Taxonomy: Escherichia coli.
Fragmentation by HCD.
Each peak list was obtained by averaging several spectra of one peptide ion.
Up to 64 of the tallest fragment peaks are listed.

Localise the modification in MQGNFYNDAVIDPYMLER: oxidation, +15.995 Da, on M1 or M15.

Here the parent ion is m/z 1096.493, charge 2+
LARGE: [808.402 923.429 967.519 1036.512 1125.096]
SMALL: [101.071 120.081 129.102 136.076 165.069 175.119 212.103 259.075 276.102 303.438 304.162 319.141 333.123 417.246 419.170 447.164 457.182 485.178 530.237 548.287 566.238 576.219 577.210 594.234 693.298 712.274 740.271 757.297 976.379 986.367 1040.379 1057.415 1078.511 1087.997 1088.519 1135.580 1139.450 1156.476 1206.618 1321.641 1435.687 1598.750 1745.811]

M1 carries the modification: M(+15.99)QGNFYNDAVIDPYMLER. There is a fit between y6 at 808.402, y7 at 923.429 and y8 at 1036.512 and M1, and none between y6 at 808.402, y7 at 923.429 and y8 at 1036.512 and M15.

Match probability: 99%
Labelled peaks:
immonium Q 101.071
immonium F 120.081
immonium Y 136.076
y1 175.119
b2-CH4SO 212.103
b2-NH3 259.075
b2 276.102
y2 304.162
internal GNF 319.141
b3 333.123
y3 417.246
a4 419.170
b4 447.164
b5-CH4SO 530.237
y4 548.287
a5 566.238
b5-H2O 576.219
b5-NH3 577.210
b5 594.234
b6-CH4SO 693.298
b6-NH3 740.271
b6 757.297
y6 808.402
y7 923.429
b8 986.367
y8 1036.512
b9-NH3 1040.379
y9 1135.580
b10-NH3 1139.450
b10 1156.476
y10 1206.618
y11 1321.641
y12 1435.687
y13 1598.750
y14 1745.811